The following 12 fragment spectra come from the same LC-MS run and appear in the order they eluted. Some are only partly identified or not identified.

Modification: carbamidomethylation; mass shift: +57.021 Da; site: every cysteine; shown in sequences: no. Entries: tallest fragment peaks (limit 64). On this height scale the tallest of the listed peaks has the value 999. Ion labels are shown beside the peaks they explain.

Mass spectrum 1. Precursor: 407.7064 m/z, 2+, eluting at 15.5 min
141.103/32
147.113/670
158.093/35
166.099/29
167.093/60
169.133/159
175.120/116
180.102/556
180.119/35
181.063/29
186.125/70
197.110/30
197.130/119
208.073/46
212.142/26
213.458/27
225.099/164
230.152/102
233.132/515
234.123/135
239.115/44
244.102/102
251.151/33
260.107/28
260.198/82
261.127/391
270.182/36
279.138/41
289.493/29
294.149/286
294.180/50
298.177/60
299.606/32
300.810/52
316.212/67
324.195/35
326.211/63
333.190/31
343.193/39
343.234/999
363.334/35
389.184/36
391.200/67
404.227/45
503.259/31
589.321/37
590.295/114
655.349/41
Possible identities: unassigned
Observed mass: 813.398 Da

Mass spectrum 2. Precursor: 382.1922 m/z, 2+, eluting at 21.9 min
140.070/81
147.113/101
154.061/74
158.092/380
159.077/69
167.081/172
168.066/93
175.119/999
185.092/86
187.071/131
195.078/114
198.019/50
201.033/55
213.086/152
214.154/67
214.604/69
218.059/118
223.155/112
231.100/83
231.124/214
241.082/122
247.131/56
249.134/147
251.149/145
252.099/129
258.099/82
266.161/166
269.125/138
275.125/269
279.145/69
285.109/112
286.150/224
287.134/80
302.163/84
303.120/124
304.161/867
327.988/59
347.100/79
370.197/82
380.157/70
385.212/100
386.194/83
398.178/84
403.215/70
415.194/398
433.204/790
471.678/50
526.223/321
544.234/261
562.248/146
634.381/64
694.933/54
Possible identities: not identified
Observed mass: 762.370 Da

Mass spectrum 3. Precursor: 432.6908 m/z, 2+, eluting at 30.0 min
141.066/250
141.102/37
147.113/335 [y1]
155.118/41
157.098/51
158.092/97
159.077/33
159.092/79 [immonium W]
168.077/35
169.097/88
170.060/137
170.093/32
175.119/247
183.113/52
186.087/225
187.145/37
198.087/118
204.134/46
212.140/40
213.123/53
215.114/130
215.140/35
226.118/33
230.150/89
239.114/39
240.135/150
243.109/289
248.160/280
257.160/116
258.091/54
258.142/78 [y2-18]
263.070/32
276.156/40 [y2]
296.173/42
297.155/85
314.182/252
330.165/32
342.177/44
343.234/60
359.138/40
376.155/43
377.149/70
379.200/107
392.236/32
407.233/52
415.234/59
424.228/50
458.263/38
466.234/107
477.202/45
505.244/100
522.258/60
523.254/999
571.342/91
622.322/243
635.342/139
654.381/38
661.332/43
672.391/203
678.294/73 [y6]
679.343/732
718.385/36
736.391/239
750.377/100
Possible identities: {"WGTDEEK": "35%", "anything else": "65%"}
Observed mass: 863.367 Da
Further peaks fit a co-eluting peptide: GGAGVGSMTK [z=2] - 186.087 -> b3, 243.109 -> b4, 248.160 -> y2, 342.177 -> b5, 379.200 -> y3, 466.234 -> y4, 523.254 -> y5, 622.322 -> y6, 679.343 -> y7, 750.377 -> y8

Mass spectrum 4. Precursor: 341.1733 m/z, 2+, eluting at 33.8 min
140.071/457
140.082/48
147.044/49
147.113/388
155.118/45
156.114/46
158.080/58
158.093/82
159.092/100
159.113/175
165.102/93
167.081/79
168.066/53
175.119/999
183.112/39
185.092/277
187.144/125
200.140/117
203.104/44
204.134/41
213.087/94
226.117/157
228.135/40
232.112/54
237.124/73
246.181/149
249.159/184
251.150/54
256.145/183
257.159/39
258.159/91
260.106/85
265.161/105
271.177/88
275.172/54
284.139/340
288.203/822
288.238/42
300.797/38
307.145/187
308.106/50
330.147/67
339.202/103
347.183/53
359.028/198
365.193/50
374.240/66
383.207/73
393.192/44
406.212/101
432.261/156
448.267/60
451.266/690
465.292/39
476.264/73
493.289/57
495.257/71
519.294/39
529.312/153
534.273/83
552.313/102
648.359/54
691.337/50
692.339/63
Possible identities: unassigned
Observed mass: 680.332 Da

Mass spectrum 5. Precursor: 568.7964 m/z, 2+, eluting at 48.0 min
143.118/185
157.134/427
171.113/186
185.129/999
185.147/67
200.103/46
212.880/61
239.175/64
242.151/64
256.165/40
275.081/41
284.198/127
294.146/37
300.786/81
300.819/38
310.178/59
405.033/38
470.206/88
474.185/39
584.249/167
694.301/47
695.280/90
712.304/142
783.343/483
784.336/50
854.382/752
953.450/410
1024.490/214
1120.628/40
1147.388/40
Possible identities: no peptide assigned
Observed mass: 1135.578 Da
Seems to contain ions of: IAVAAQNCYK [z=2] - 185.129 -> b2, 284.198 -> b3, 310.178 -> y2, 470.206 -> y3, 584.249 -> y4, 712.304 -> y5, 783.343 -> y6, 854.382 -> y7, 953.450 -> y8, 1024.490 -> y9

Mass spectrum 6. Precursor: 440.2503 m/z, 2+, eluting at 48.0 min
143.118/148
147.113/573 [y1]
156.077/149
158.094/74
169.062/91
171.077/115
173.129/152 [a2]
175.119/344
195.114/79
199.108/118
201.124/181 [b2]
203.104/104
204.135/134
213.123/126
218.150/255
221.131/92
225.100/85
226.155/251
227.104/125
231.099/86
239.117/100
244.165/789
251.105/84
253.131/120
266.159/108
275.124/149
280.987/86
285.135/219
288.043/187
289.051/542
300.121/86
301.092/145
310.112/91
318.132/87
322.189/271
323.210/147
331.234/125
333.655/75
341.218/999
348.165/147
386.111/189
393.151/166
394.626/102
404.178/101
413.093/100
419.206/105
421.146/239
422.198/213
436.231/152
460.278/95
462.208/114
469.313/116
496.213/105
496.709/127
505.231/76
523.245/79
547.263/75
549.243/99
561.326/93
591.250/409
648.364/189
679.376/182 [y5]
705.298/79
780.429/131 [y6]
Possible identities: {"VTYQQLK": "30%", "anything else": "70%"}
Observed mass: 878.486 Da

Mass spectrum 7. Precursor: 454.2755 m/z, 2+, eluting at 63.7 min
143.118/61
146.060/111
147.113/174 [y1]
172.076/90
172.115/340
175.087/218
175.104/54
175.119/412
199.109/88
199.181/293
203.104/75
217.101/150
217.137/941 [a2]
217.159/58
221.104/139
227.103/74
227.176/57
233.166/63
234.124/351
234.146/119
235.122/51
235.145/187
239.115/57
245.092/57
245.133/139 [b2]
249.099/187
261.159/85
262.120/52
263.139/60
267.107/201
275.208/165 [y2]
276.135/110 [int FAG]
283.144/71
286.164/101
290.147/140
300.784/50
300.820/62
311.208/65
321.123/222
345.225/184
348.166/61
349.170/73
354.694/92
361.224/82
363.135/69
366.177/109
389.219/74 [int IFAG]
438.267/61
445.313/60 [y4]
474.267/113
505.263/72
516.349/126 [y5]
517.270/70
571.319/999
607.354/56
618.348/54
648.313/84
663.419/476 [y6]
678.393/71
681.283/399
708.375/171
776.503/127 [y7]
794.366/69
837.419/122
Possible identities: {"MIFAGIKK": "90%"}
Theoretical neutral mass: 906.5361 Da
Precursor error: +0.4 ppm
Backbone bonds with an ion: 6 of 7
Observed mass: 906.536 Da

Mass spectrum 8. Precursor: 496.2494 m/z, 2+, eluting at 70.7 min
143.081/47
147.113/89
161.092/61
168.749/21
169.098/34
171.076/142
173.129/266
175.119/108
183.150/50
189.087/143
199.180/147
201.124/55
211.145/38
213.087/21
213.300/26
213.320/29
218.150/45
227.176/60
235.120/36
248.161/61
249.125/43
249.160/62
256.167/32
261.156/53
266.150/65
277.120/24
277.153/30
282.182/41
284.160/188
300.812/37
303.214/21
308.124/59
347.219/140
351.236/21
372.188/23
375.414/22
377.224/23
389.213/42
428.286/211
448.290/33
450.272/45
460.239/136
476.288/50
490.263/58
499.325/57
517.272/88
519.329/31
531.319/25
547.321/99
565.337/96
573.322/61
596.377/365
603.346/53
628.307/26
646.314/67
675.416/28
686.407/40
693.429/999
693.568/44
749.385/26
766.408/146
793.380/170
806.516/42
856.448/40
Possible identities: unassigned
Observed mass: 990.484 Da

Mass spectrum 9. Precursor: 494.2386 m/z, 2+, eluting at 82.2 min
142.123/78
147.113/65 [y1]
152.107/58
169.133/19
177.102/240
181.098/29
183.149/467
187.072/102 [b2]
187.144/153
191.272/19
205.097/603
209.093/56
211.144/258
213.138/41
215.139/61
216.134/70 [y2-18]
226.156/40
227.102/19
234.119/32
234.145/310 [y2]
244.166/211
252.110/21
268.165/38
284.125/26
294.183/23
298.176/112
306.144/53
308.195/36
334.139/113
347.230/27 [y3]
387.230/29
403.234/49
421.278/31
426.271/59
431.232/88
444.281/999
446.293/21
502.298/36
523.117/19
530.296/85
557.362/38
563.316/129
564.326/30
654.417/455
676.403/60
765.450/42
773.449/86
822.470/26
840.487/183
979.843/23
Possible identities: {"EGDPNQLSK": "35%", "anything else": "65%"}
Observed mass: 986.463 Da
Further peaks fit a co-eluting peptide: FGEPIPISK [z=2] - 205.097 -> b2, 334.139 -> b3, 444.281 -> y4, 557.362 -> y5, 654.417 -> y6, 840.487 -> y8

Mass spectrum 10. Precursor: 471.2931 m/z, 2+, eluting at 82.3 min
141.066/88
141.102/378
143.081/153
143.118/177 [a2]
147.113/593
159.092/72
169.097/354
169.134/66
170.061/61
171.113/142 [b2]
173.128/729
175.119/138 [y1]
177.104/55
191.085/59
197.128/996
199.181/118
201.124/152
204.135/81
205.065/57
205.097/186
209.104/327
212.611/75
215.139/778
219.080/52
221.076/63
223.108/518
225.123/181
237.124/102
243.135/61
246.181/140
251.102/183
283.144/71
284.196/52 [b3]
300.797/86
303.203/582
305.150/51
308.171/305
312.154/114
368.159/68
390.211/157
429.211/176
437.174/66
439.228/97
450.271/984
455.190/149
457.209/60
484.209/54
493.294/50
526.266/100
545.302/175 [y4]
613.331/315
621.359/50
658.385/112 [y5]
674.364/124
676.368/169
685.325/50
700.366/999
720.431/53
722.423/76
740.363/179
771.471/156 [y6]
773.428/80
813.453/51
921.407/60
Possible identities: {"AVLLLQER": "50%", "anything else": "50%"}
Observed mass: 940.572 Da

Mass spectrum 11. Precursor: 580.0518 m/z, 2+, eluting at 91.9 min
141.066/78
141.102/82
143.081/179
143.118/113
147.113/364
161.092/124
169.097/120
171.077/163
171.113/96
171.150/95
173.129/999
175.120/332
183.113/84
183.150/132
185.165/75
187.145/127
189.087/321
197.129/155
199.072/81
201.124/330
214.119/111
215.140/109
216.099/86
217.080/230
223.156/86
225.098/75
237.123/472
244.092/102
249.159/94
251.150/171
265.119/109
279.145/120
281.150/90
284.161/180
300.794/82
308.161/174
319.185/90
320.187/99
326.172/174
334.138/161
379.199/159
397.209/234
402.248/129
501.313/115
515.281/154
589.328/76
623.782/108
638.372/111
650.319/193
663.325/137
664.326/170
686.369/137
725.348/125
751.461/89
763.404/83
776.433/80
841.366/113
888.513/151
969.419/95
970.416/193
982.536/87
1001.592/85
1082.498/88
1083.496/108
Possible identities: not identified
Observed mass: 1158.089 Da

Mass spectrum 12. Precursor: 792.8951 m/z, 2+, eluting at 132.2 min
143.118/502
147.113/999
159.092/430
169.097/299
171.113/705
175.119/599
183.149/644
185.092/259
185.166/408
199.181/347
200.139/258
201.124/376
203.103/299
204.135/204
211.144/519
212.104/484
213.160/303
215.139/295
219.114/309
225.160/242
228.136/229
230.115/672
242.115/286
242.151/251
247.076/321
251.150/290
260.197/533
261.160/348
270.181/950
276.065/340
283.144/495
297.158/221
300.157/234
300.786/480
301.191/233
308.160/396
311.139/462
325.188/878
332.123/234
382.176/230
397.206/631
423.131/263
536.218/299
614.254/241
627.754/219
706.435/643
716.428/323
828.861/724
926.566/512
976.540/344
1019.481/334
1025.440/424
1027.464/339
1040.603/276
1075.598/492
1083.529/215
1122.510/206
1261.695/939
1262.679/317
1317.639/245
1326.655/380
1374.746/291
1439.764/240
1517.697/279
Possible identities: no reliable match
Observed mass: 1583.776 Da

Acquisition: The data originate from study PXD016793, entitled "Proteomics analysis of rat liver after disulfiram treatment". The specimen is from Rattus norvegicus. Conditions of this sample: strain: Sprague-Dawley; material: liver; treatment: none (standard diet alone); dose: 0 mg/kg body weight; medium: standard diet; time: 12 weeks. Digested with trypsin. Run on Q Exactive, fragmented with HCD.